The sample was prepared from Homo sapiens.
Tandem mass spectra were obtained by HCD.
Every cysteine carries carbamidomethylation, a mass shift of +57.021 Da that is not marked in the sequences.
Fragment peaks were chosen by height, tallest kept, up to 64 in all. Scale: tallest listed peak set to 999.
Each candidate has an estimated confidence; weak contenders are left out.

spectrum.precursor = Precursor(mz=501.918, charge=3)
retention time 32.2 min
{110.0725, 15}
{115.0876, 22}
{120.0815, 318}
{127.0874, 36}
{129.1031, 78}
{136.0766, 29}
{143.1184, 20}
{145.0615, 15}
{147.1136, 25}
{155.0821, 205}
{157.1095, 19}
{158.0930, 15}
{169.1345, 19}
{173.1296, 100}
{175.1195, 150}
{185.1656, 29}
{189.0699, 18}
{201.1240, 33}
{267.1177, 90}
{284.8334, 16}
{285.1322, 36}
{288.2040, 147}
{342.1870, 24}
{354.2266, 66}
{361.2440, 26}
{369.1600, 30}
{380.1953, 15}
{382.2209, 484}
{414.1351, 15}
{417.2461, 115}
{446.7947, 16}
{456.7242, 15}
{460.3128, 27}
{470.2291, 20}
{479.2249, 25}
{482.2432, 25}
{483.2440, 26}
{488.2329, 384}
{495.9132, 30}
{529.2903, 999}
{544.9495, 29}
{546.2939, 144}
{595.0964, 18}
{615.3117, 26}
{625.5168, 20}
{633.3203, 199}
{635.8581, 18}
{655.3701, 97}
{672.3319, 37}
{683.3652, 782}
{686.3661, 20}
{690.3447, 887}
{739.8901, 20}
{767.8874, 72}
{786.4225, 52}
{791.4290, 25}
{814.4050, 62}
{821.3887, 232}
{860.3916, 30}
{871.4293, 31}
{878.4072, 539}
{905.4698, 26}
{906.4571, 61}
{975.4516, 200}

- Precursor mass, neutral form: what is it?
  With 1.00728 as the proton mass, (m/z − 1.00728) × 3 = 1502.732 Da.

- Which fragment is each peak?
  b5	529.29
y6	690.34
b7	683.37
y8	878.41
b4	382.22
y9++	488.23
imm. F	120.08
y7	821.39
int(GP)	155.08
y9	975.45
y5	633.32
y1	175.12
y2	288.20
y4	546.29
y3	417.25
a7	655.37
a4	354.23
b8	814.41
y6-H2O	672.33
int(GP-CO)	127.09
b9	871.43
y8-H2O	860.39
prec-H2O+++	495.91
y5-H2O	615.31
y9-H2O++	479.22
b7++	342.19
y1-H2O	157.11
int(GM)	189.07
int(GS)	145.06
y1-NH3	158.09

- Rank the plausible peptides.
    RGPAFPGMGSEELR - 99%

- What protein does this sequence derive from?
  Baculoviral IAP repeat-containing protein 7 (BIRC7, Q96CA5), residues 77 to 90.

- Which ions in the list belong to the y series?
  y1, y2, y3, y4, y5, y6, y7, y8 and y9.